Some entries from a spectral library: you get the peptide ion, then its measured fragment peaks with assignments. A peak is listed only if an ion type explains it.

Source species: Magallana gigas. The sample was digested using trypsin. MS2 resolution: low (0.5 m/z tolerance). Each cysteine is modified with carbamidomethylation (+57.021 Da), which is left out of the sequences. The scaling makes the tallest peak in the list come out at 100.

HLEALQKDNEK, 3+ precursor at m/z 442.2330
    [251.23,29] <b2>
    [390.23,32] <y3>
    [451.29,49] <b4>
    [452.34,14] <b4 M+1>
    [468.47,48] <b8²⁺>
    [473.45,41] <y8²⁺>
    [505.28,40] <y4>
    [537.70,41] <y9²⁺>
    [564.35,52] <b5>
    [565.35,16] <b5 M+1>
    [590.02,41] <b10²⁺>
    [594.50,100] <y10²⁺>
    [633.37,45] <y5>
    [634.37,13] <y5 M+1>
    [692.42,30] <b6>
Est. probability: 0.99

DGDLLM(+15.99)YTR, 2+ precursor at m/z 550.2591
    [276.27,14] <y2>
    [288.22,33] <b3>
    [401.30,23] <b4>
    [439.33,40] <y3>
    [496.32,18] <b5-H2O>
    [514.31,54] <b5>
    [515.21,14] <b5 M+1>
    [586.32,99] <y4>
    [661.37,27] <b6>
    [699.40,100] <y5>
    [700.47,18] <y5 M+1>
    [812.47,26] <y6>
Est. probability: 0.99